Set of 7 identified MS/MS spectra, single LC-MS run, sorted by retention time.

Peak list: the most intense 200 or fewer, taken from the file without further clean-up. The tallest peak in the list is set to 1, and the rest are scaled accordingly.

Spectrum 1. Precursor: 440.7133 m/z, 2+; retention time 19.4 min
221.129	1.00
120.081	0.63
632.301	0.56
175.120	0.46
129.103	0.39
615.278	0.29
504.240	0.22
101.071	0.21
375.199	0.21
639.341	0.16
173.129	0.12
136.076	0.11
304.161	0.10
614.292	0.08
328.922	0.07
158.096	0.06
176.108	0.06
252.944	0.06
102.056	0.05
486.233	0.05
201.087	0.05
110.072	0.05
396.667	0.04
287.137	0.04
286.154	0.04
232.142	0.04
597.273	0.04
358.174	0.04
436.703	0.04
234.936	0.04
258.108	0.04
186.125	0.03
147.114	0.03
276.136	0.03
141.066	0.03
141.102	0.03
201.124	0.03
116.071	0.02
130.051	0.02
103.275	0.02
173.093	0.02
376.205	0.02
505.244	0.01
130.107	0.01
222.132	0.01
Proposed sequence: TFQEAER
Probability correct: 0.99
Other possibilities: none in contention
Molecular formula: C37H57N11O14 | From protein: GTPase Der (der, A0A0B7GW83)
Fragment ions:
175.12,y1
304.16,y2
375.20,y3
504.24,y4
632.30,y5
158.10,y1-NH3
286.15,y2-H2O
287.14,y2-NH3
358.17,y3-NH3
486.23,y4-H2O
614.29,y5-H2O
615.28,y5-NH3
221.13,a2
173.09,internal EA-CO
201.09,internal EA
258.11,internal QE
276.14,internal FQ
101.07,imm(Q)
102.06,imm(E)
120.08,imm(F)
222.13,a2 M+1
376.21,y3 M+1
505.24,y4 M+1

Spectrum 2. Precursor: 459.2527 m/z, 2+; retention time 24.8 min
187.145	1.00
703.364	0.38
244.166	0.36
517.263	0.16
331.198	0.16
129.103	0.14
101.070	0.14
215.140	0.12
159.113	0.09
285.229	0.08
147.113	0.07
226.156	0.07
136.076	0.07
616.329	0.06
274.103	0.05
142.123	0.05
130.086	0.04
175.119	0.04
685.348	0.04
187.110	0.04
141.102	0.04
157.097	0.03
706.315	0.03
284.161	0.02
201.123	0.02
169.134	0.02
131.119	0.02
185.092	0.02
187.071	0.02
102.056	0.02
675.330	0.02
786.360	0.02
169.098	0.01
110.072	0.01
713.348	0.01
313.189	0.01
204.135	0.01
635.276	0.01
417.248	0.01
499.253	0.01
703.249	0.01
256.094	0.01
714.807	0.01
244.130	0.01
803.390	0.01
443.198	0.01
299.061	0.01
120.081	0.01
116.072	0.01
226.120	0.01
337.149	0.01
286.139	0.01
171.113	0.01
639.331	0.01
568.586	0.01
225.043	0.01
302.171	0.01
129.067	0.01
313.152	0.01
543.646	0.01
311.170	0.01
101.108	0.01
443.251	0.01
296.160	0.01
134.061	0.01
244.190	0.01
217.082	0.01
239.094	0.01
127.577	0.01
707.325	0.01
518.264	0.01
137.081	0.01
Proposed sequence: TLSVGESPK
Probability correct: 0.99
Other possibilities: none in contention
Molecular formula: C39H68N10O15 | From protein: SAF domain protein (FUT82_11785, A0A0B7H211)
Fragment ions:
147.11,y1
244.17,y2
331.20,y3
517.26,y5
616.33,y6
703.36,y7
215.14,b2
302.17,b3
129.10,y1-H2O
130.09,y1-NH3
226.16,y2-H2O
313.19,y3-H2O
499.25,y5-H2O
685.35,y7-H2O
284.16,b3-H2O
187.15,a2
157.10,internal VG
159.11,internal SV-CO
169.10,internal SV-H2O
185.09,internal SP
187.07,internal GE
187.11,internal SV
201.12,internal LS
217.08,internal ES
226.12,internal SVG-H2O
244.13,internal SVG
256.09,internal GES-H2O
274.10,internal GES
286.14,internal VGE
101.11,imm(K)
102.06,imm(E)
518.26,y5 M+1

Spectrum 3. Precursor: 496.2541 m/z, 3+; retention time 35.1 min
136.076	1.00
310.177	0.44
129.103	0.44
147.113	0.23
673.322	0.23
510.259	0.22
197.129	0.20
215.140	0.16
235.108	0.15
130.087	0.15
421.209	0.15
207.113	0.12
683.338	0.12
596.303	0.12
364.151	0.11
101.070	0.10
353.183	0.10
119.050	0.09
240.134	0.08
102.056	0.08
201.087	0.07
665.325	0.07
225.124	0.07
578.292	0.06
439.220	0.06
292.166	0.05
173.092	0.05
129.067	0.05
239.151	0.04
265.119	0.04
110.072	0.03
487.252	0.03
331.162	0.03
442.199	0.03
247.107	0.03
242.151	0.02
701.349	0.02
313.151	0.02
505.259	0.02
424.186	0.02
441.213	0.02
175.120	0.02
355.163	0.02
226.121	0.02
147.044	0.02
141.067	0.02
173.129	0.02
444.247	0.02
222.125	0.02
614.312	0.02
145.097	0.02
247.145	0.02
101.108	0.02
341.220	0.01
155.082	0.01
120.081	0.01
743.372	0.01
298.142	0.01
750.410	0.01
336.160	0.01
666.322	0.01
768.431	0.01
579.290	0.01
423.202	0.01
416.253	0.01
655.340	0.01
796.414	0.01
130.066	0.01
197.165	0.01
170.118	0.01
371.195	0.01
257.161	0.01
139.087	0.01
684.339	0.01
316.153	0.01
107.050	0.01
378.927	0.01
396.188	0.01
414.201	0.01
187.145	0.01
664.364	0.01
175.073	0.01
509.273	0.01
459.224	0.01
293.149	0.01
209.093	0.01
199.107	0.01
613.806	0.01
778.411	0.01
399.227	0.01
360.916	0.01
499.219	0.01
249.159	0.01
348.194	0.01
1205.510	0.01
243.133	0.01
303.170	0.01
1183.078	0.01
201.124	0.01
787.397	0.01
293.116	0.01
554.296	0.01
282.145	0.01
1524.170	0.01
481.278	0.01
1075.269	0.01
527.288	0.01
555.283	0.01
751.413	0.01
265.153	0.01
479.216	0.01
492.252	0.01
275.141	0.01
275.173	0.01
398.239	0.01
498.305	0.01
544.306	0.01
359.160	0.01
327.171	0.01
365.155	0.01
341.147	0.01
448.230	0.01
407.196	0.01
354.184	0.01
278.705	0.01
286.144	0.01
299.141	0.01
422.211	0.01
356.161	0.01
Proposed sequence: ELQKDSLYAEYK
Probability correct: 0.99
Other possibilities: none in contention
Molecular formula: C67H103N15O23 | From protein: Transcription termination/antitermination protein NusA (nusA, A0A0B7GWF1)
Fragment ions:
147.11,y1
310.18,y2
439.22,y3
510.26,y4
673.32,y5
243.13,b2
371.20,b3
614.31,b5
701.35,b6
129.10,y1-H2O
130.09,y1-NH3
292.17,y2-H2O
293.15,y2-NH3
421.21,y3-H2O
492.25,y4-H2O
613.81,y10-H2O^2+
225.12,b2-H2O
353.18,b3-H2O
481.28,b4-H2O
596.30,b5-H2O
683.34,b6-H2O
102.06,a1
215.14,a2
173.09,internal AE-CO
173.13,internal SL-CO
201.09,internal AE
201.12,internal SL
207.11,internal YA-CO
235.11,internal YA
242.15,internal LQ
257.16,internal QK
265.12,internal EY-CO
293.12,internal EY
298.14,internal DSL-H2O
313.15,internal KDS-H2O
316.15,internal DSL
331.16,internal KDS
348.19,internal LYA
364.15,internal YAE
444.25,internal KDSL
459.22,internal QKDS
479.22,internal DSLY
101.11,imm(K)
136.08,imm(Y)
354.18,b3-H2O M+1
365.16,internal YAE M+1
422.21,y3-H2O M+1
684.34,b6-H2O M+1

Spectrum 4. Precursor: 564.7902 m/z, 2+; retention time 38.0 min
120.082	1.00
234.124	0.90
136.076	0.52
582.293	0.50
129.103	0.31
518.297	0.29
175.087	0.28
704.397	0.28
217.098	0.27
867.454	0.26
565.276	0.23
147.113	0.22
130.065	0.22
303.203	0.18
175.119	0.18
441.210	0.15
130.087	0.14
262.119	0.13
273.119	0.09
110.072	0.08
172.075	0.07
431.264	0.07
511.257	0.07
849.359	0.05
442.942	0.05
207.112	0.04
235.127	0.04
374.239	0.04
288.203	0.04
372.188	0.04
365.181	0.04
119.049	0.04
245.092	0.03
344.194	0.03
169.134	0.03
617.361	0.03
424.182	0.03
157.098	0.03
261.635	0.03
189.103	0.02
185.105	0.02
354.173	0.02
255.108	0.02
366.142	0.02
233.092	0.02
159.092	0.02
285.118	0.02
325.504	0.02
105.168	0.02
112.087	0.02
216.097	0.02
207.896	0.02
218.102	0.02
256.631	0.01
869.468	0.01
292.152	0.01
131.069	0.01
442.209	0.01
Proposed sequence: NFYSVSGAGVK
Probability correct: 0.99
Other possibilities: none in contention
Molecular formula: C51H77N13O16 | From protein: DUF5723 domain-containing protein (FUT82_00655, A0A0B7GU13)
Fragment ions:
147.11,y1
303.20,y3
374.24,y4
431.26,y5
518.30,y6
617.36,y7
704.40,y8
867.45,y9
262.12,b2
129.10,y1-H2O
130.09,y1-NH3
344.19,y8-NH3^2+
245.09,b2-NH3
234.12,a2
157.10,internal GV
216.10,internal SGA
273.12,internal SGAG
120.08,imm(F)
136.08,imm(Y)
235.13,a2 M+1

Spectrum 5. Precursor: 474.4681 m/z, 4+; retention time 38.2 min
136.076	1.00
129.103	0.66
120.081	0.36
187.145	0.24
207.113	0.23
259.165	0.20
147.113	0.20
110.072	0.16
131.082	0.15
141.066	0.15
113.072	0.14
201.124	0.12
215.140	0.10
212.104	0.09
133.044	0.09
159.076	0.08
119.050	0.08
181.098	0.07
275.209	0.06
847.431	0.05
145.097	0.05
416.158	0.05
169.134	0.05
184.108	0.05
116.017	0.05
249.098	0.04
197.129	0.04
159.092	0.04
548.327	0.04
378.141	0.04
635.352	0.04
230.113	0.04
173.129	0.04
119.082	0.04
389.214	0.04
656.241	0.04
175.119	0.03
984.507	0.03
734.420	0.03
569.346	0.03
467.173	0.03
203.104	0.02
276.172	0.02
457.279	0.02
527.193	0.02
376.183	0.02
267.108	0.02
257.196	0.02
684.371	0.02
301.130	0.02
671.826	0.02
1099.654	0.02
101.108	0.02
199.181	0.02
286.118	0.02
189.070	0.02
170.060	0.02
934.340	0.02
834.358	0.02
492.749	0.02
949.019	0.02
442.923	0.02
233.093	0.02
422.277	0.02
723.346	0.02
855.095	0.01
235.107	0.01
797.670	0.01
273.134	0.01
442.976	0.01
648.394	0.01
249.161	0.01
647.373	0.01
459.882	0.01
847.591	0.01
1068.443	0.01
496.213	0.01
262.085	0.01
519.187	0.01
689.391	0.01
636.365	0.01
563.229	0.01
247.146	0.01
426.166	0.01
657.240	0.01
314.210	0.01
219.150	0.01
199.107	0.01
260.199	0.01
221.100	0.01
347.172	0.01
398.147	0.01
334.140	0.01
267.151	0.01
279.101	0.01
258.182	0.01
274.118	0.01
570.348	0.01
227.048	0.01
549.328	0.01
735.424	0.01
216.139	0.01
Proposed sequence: GTAYC[+57.0215]TQEHYDFFKK
Probability correct: 0.99
Other possibilities: none in contention
Molecular formula: C86H119N21O26S | From protein: Erythromycin esterase family protein (FUT82_07720, A0A0B7GVQ1)
Fragment ions:
147.11,y1
275.21,y2
422.28,y3
569.35,y4
684.37,y5
847.43,y6
984.51,y7
492.75,y7^2+
671.83,y10^2+
159.08,b2
230.11,b3
129.10,y1-H2O
257.20,y2-H2O
258.18,y2-NH3
141.07,b2-H2O
212.10,b3-H2O
131.08,a2
207.11,internal AY-CO
235.11,internal AY
249.10,internal EH-H2O
262.09,internal C[+57.0215]T
267.11,internal EH
273.13,internal HY-CO
276.17,internal FK
301.13,internal HY
416.16,internal HYD
426.17,internal YDF
496.21,internal TQEH
519.19,internal C[+57.0215]TQE
563.23,internal HYDF
101.11,imm(K)
110.07,imm(H)
120.08,imm(F)
133.04,imm(C(cam))
136.08,imm(Y)
570.35,y4 M+1
Likely also present: TLVFVNQK/2 at m/z 474.78, with b2 215.14, b3 314.21, y3 389.21, y5 635.35, y6 734.42

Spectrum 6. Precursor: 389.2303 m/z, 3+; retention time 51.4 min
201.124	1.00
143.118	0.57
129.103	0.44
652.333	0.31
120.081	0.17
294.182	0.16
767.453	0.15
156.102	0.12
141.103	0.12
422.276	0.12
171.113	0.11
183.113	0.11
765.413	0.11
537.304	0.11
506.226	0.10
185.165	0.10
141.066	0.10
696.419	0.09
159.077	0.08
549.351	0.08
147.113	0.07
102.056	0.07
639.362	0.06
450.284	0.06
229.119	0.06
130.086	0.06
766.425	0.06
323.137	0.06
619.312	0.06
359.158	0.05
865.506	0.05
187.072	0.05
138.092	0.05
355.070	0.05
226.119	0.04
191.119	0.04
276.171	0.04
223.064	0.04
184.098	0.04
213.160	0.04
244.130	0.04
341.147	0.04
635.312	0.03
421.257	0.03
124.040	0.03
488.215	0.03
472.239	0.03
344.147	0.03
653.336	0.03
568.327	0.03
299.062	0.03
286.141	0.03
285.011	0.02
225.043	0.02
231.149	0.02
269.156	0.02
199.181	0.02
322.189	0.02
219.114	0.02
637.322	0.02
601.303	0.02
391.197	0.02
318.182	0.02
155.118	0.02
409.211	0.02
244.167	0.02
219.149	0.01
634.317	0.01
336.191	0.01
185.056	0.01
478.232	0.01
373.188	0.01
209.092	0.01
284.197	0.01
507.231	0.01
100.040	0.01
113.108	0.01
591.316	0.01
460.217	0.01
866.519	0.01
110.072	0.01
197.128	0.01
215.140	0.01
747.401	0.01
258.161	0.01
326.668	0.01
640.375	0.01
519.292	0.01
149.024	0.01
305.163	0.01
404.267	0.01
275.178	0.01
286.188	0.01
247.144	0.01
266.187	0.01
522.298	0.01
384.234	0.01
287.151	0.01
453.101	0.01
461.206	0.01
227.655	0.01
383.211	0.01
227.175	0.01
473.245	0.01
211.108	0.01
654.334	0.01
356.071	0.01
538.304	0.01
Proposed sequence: GELVAFVFRK
Probability correct: 0.85
Other possibilities: none in contention
Molecular formula: C56H88N14O13 | From protein: IMP dehydrogenase (FUT82_03890, A0A0B7H1R5)
Fragment ions:
147.11,y1
450.28,y3
549.35,y4
275.18,y4^2+
696.42,y5
767.45,y6
384.23,y6^2+
187.07,b2
129.10,y1-H2O
130.09,y1-NH3
286.19,y2-NH3
159.08,a2
102.06,imm(E)
120.08,imm(F)

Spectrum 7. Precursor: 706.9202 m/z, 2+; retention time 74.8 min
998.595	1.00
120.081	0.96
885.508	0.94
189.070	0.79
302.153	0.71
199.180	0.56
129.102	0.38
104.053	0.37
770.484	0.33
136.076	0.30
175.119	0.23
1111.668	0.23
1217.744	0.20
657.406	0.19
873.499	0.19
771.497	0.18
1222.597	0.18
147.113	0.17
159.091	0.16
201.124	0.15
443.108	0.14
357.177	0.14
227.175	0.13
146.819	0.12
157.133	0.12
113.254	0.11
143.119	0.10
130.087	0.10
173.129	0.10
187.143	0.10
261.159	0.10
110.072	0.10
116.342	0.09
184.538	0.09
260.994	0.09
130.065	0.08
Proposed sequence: MGLLLDLQVAALR
Probability correct: 0.99
Other possibilities: none in contention
Molecular formula: C63H113N17O17S
Fragment ions:
175.12,y1
657.41,y6
770.48,y7
885.51,y8
998.60,y9
1111.67,y10
189.07,b2
302.15,b3
199.18,internal LL-CO
227.18,internal LL
357.18,internal DLQ
104.05,imm(M)

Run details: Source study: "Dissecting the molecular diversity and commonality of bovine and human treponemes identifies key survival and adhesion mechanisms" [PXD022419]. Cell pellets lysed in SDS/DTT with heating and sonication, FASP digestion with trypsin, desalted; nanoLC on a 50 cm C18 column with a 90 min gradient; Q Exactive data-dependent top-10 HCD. The sample: material: cell pellet. Proteolysis was carried out with trypsin. The peptides were measured on Q Exactive.